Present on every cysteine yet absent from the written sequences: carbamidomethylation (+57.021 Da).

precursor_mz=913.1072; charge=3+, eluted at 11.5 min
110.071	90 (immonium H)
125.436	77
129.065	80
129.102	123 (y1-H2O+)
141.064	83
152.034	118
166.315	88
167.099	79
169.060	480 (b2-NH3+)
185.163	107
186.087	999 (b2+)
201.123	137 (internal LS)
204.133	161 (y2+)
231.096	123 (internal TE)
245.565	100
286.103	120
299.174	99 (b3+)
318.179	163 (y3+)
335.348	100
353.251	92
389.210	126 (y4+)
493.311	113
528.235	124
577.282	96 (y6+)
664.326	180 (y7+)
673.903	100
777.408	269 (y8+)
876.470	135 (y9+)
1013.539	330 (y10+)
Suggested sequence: GQLSDTEVLEYNNNFHVLSSTANGK
Chance of being right: 90%
Lower-ranked matches: none
PTMs: none; Chemical formula: C117H181N33O43; Monoisotopic mass: 2736.2991 Da; Precursor mass error: +0.2 ppm; Intensity explained: 72%; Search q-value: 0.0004; Neutral mass: 2736.300 Da

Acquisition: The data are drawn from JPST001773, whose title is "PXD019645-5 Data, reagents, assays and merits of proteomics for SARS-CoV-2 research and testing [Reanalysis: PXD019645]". Protein digestion was performed with trypsin. The mass spectrometer was Orbitrap Fusion Lumos.